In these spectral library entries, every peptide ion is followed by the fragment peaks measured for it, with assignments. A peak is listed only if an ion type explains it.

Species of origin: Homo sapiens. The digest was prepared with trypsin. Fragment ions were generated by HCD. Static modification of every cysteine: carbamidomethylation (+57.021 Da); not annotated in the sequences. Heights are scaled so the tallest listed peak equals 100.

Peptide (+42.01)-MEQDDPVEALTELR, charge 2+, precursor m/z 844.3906
> 101.071 11 immonium Q
> 102.055 21 immonium E
> 104.053 9 immonium M
> 146.063 18 a1
> 169.134 15 internal PV-28
> 174.059 29 b1
> 175.119 24 y1
> 197.129 4 internal PV
> 240.098 36 internal EQ-18
> 244.093 25 internal QD
> 258.108 23 internal EQ
> 288.203 30 y2
> 303.101 24 b2
> 326.171 13 internal PVE
> 355.125 23 internal EQD-18
> 359.120 17 internal QDD
> 373.135 14 internal EQD
> 397.208 11 internal PVEA
> 417.245 15 y3
> 488.162 15 internal EQDD
> 514.291 15 y9^2+
> 518.293 34 y4
> 631.378 18 y5
> 661.214 7 b5
> 702.414 32 y6
> 758.265 4 b6
> 831.457 36 y7
> 1027.577 100 y9
> 1142.605 33 y10
> 1257.632 39 y11
> 1385.683 4 y12
How sure: very likely, 90%

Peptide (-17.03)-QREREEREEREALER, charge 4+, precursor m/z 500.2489
> 175.118 17 y1
> 251.112 2 b2-17
> 268.139 5 b2
> 341.666 2 b5^2+
> 387.215 5 y6^2+
> 396.540 4 y9^3+
> 417.243 5 y3
> 439.554 11 y10^3+
> 442.734 2 y7-18^2+
> 451.736 18 y7^2+
> 461.220 3 b10^3+
> 475.229 2 b7-18^2+
> 482.567 3 y11^3+
> 484.237 3 b7^2+
> 488.278 2 y4
> 495.744 20 prec-18^4+
> 495.991 98 prec-17^4+
> 496.241 100 prec-17^4+ isotope
> 534.603 3 y12^3+
> 540.243 4 b8-17^2+
> 548.757 4 b8^2+
> 553.281 2 b4
> 608.622 6 b14^3+
> 617.322 5 y5
How sure: near certain, 99%

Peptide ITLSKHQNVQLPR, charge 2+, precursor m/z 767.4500
> 110.072 57 immonium H
> 175.119 35 y1
> 187.145 31 a2
> 197.129 30 b2-18
> 215.139 22 b2
> 216.134 44 internal SK
> 255.145 9 y2-17
> 272.172 38 y2
> 310.212 11 b3-18
> 342.177 6 internal QNV
> 385.256 10 y3
> 496.275 29 y8^2+
> 496.777 29 y8^2+ isotope
> 513.313 12 y4
> 603.839 12 y10^2+
> 612.383 12 y5
> 651.876 7 y11-17^2+
> 660.376 21 y11^2+
> 662.398 9 b6-18
> 726.429 39 y6
> 854.487 67 y7
> 991.541 100 y8
> 1119.633 27 y9
How sure: near certain, 99%